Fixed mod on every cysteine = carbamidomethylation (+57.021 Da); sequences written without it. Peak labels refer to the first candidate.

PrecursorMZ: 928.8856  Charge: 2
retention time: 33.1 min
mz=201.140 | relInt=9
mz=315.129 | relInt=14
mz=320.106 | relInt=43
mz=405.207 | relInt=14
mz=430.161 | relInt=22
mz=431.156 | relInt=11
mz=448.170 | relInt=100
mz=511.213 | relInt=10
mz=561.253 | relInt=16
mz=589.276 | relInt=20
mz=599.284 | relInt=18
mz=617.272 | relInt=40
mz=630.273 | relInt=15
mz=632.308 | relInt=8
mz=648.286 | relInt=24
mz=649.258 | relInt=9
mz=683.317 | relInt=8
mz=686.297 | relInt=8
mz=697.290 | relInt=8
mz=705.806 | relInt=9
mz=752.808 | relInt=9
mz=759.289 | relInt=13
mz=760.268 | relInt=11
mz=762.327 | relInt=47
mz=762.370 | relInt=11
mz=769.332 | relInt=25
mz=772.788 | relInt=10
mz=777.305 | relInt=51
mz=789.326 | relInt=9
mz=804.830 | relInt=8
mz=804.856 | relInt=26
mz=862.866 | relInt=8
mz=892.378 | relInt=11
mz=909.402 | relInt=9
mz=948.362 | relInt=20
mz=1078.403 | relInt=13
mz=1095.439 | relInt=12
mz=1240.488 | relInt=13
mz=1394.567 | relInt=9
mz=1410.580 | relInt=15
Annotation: y3 320.11; y4 448.17; y5 561.25; y6 648.29; y7 762.33; y8 909.40; y11 1240.49; y13 1410.58; b6 617.27; b7 777.31; b9 948.36; b10 1095.44; y4-18 430.16; y6-18 630.27; y8-17 892.38; b7-18 759.29; b7-17 760.27; b10-17 1078.40; a6 589.28; internal QAD 315.13
ID: GQTCGLCGNFNSIQADD, probability 0.99
Matched intensity: 69%
Bond coverage: 9 of 16
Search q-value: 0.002
Precursor neutral mass: 1855.757 Da
Termini: one end was not made by the enzyme
Order not fixed by the main ion series: G1-C4, G5-L6, G8-N9, A15-D17

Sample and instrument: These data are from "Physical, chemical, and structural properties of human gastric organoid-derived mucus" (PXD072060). Species listed for the study: Homo sapiens and Sus scrofa domesticus. The proteins had been digested by trypsin. Data acquired on Bruker Daltonics timsTOF series.